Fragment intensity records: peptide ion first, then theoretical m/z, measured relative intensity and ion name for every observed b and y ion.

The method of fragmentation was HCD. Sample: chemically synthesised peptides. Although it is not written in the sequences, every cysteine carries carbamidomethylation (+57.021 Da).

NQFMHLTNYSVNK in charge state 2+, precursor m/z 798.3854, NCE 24
(147.1128, 9) <y1>, (243.1088, 96) <b2>
(261.1557, 69) <y2>, (360.2242, 12) <y3>
(390.1772, 68) <b3>, (447.2562, 25) <y4>
(521.2177, 12) <b4>, (658.2766, 38) <b5>
(677.3347, 58) <y11 2+>, (724.3624, 12) <y6>
(741.3639, 15) <y12 2+>, (771.3607, 48) <b6>
(825.4101, 53) <y7>, (872.4083, 22) <b7>
(938.4942, 52) <y8>, (986.4512, 8) <b8>
(1075.5531, 100) <y9>, (1149.5146, 31) <b9>
(1206.5936, 46) <y10>, (1236.5466, 10) <b10>
(1335.6150, 35) <b11>, (1353.6620, 53) <y11>

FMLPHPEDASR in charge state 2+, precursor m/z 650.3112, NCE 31
(175.1190, 8) <y1>, (279.1162, 39) <b2>
(333.1881, 7) <y3>, (337.6588, 2) <y6 2+>
(392.2002, 3) <b3>, (406.1883, 26) <y7 2+>
(448.2150, 3) <y4>, (454.7147, 39) <y8 2+>
(511.2567, 17) <y9 2+>, (577.2576, 2) <y5>
(626.3119, 6) <b5>, (674.3104, 100) <y6>
(811.3693, 15) <y7>, (908.4221, 80) <y8>
(967.4342, 2) <b8>, (1021.5061, 11) <y9>

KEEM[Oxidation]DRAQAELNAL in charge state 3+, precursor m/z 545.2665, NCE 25
(132.1019, 51) <y1>, (203.1390, 23) <y2>
(317.1819, 2) <y3>, (502.7269, 5) <b8 2+>
(538.2455, 8) <b9 2+>, (602.7668, 64) <b10 2+>
(659.3088, 39) <b11 2+>, (716.3303, 100) <b12 2+>
(751.8488, 98) <b13 2+>, (753.3486, 10) <y13 2+>

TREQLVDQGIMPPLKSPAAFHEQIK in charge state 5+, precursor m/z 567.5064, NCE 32
(147.1128, 5) <y1>, (258.1323, 6) <b4 2+>
(258.1561, 2) <b2>, (260.1969, 3) <y2>
(314.6743, 9) <b5 2+>, (315.1714, 2) <y8 3+>
(327.6821, 5) <y5 2+>, (364.2085, 3) <b6 2+>
(387.1987, 6) <b3>, (388.2554, 3) <y3>
(401.2163, 3) <y6 2+>, (421.7220, 3) <b7 2+>
(436.7349, 1) <y7 2+>, (472.2534, 1) <y8 2+>
(489.2769, 7) <y13 3+>, (514.2620, 2) <b9 2+>
(515.2573, 57) <b4>, (517.2980, 7) <y4>
(520.7798, 6) <y9 2+>, (521.6278, 54) <y14 3+>
(564.2958, 6) <y10 2+>, (565.3080, 11) <y15 3+>
(622.0098, 9) <y17 3+>, (628.3413, 100) <b5>
(628.3433, 100) <y11 2+>, (654.3569, 11) <y5>
(664.6960, 1) <y18 3+>, (684.8853, 2) <y12 2+>
(703.0383, 1) <y19 3+>, (727.4097, 22) <b6>
(733.4117, 23) <y13 2+>, (781.9381, 94) <y14 2+>
(801.4254, 5) <y6>, (842.4366, 12) <b7>
(847.4584, 15) <y15 2+>, (859.4562, 2) <y23 3+>
(872.4625, 4) <y7>, (932.5111, 9) <y17 2+>
(943.4996, 2) <y8>, (1027.5167, 2) <b9>
(1040.5524, 12) <y9>, (1127.5844, 10) <y10>
(1255.6793, 2) <y11>, (1368.7634, 1) <y12>
(1465.8162, 3) <y13>, (1562.8689, 1) <y14>

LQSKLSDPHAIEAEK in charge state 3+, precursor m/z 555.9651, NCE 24
(147.1128, 1) <y1>, (242.1499, 2) <b2>
(276.1554, 1) <y2>, (329.1819, 1) <b3>
(347.1925, 1) <y3>, (399.2112, 4) <y7 2+>
(447.7376, 100) <y8 2+>, (457.2769, 1) <b4>
(476.2351, 1) <y4>, (503.7694, 1) <b9 2+>
(505.2511, 1) <y9 2+>, (539.2880, 1) <b10 2+>
(548.7671, 1) <y10 2+>, (570.3610, 1) <b5>
(589.3192, 1) <y5>, (605.3091, 1) <y11 2+>
(657.3930, 1) <b6>, (660.3513, 5) <b12 2+>
(660.3563, 5) <y6>, (669.3566, 1) <y12 2+>
(695.8699, 1) <b13 2+>, (712.8726, 8) <y13 2+>
(760.3912, 1) <b14 2+>, (772.4199, 41) <b7>
(797.4152, 1) <y7>, (894.4680, 1) <y8>
(1096.5270, 1) <y10>, (1209.6110, 1) <y11>

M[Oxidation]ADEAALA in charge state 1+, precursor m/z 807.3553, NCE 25
(219.0798, 13) <b2>, (334.1067, 14) <b3>
(463.1493, 28) <b4>, (534.1865, 47) <b5>
(605.2236, 100) <b6>, (718.3076, 72) <b7>

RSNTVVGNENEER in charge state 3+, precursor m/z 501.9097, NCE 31
(175.1190, 9) <y1>, (230.1192, 5) <b4 2+>
(244.1404, 1) <b2>, (274.1272, 1) <y4 2+>
(279.6534, 11) <b5 2+>, (304.1616, 12) <y2>
(329.1876, 2) <b6 2+>, (338.6485, 1) <y5 2+>
(357.6983, 1) <b7 2+>, (358.1833, 6) <b3>
(395.6699, 3) <y6 2+>, (424.1807, 1) <y7 2+>
(433.2041, 8) <y3>, (459.2310, 100) <b4>
(473.7149, 5) <y8 2+>, (479.2411, 5) <b9 2+>
(547.2471, 28) <y4>, (558.2994, 96) <b5>
(657.3679, 22) <b6>, (676.2897, 17) <y5>
(714.3893, 14) <b7>, (790.3326, 17) <y6>
(828.4323, 6) <b8>, (847.3541, 75) <y7>
(946.4225, 46) <y8>, (957.4749, 1) <b9>

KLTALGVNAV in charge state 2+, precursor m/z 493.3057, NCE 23
(118.0863, 34) <y1>, (189.1234, 37) <y2>
(242.1863, 6) <b2>, (303.1663, 22) <y3>
(342.2262, 10) <b7 2+>, (343.2340, 10) <b3>
(399.2476, 44) <b8 2+>, (402.2347, 2) <y4>
(414.2711, 13) <b4>, (434.7662, 72) <b9 2+>
(459.2562, 10) <y5>, (527.3552, 49) <b5>
(572.3402, 5) <y6>, (584.3766, 22) <b6>
(643.3774, 5) <y7>, (683.4450, 61) <b7>
(744.4250, 3) <y8>, (797.4880, 100) <b8>
(868.5251, 84) <b9>

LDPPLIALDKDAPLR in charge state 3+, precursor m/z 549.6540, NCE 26
(175.1190, 1) <y1>, (193.1315, 1) <y3 2+>
(229.1183, 27) <b2>, (286.1635, 1) <y5 2+>
(326.1711, 1) <b3>, (350.2110, 3) <y6 2+>
(385.2558, 3) <y3>, (407.7245, 1) <y7 2+>
(423.2238, 1) <b4>, (456.2929, 7) <y4>
(464.2665, 1) <y8 2+>, (499.7851, 1) <y9 2+>
(536.3079, 1) <b5>, (556.3271, 2) <y10 2+>
(571.3198, 5) <y5>, (612.8691, 3) <y11 2+>
(649.3920, 1) <b6>, (661.3956, 30) <y12 2+>
(699.4148, 1) <y6>, (709.9219, 100) <y13 2+>
(720.4291, 3) <b7>, (767.4354, 9) <y14 2+>
(814.4418, 1) <y7>, (927.5258, 1) <y8>
(998.5629, 1) <y9>, (1111.6470, 1) <y10>
(1224.7311, 1) <y11>, (1321.7838, 1) <y12>

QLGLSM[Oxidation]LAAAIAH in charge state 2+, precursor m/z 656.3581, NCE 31
(156.0768, 100) <y1>, (227.1139, 72) <y2>
(242.1499, 44) <b2>, (299.1714, 30) <b3>
(340.1979, 24) <y3>, (407.2180, 4) <y8 2+>
(411.2350, 28) <y4>, (412.2554, 9) <b4>
(450.7340, 15) <y9 2+>, (482.2722, 60) <y5>
(499.2875, 2) <b5>, (507.2761, 3) <y10 2+>
(535.7868, 3) <y11 2+>, (553.3093, 53) <y6>
(592.3288, 7) <y12 2+>, (666.3933, 41) <y7>
(759.4069, 2) <b7>, (813.4287, 30) <y8>
(900.4608, 55) <y9>, (901.4811, 20) <b9>
(972.5182, 4) <b10>, (1013.5448, 6) <y10>
(1070.5663, 39) <y11>, (1085.6023, 1) <b11>
(1183.6504, 2) <y12>

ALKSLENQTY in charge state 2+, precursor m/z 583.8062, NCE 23
(182.0812, 53) <y1>, (185.1284, 13) <b2>
(283.1288, 54) <y2>, (313.2234, 6) <b3>
(378.7162, 3) <b7 2+>, (400.2554, 4) <b4>
(411.1874, 7) <y3>, (442.7455, 25) <b8 2+>
(493.2693, 100) <b9 2+>, (513.3395, 15) <b5>
(525.2303, 11) <y4>, (548.2877, 2) <y9 2+>
(642.3821, 30) <b6>, (654.2729, 7) <y5>
(756.4250, 14) <b7>, (767.3570, 2) <y6>
(854.3890, 9) <y7>, (884.4836, 50) <b8>
(982.4840, 27) <y8>, (985.5313, 47) <b9>